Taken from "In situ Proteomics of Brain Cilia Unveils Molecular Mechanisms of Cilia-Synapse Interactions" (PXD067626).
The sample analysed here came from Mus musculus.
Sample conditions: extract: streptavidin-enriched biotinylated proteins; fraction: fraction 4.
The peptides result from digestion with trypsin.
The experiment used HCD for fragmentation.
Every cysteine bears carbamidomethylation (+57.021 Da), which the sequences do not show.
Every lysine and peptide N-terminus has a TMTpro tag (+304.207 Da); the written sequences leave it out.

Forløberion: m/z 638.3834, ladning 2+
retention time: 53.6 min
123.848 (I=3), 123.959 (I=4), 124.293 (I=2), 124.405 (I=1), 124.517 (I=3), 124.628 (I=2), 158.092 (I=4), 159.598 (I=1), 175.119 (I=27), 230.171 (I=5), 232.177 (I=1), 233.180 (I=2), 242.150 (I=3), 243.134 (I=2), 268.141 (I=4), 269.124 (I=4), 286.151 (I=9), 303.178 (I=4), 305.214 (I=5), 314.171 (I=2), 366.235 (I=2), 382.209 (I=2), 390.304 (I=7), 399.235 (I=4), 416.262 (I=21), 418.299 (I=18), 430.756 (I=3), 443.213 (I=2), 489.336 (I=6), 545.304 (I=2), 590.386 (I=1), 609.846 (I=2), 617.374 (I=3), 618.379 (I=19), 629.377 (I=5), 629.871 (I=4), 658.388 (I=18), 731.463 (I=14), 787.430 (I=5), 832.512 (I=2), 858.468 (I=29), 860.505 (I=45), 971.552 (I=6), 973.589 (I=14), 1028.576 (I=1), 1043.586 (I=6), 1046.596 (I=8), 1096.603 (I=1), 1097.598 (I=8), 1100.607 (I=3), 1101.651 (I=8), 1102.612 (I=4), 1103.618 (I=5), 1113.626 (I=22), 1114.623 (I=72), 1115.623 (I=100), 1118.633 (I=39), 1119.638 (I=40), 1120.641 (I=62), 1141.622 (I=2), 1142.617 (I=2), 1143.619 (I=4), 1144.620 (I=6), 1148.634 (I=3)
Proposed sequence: IAELEIQR (prob. 75%) or IAELELQR (prob. 25%)
The sequence fits with Ile and with Leu.
Neutral mass: 1274.752 Da
Marked peaks, taking the likeliest candidate: y1+ at 175.119, y2+ at 303.178, y3+ at 416.262, y4+ at 545.304, y5+ at 658.388, y6+ at 787.430, y7+ at 858.468, b1+ at 418.299, b2+ at 489.336, b3+ at 618.379, b4+ at 731.463, b5+ at 860.505, b6+ at 973.589, b7+ at 1101.651, y1-NH3+ at 158.092, y2-NH3+ at 286.151, y3-NH3+ at 399.235, a1+ at 390.304, a3+ at 590.386, a5+ at 832.512, precursor-H2O++ at 629.377, precursor-NH3++ at 629.871, int. AEL at 314.171, int. AELE at 443.213, tag ion at 305.214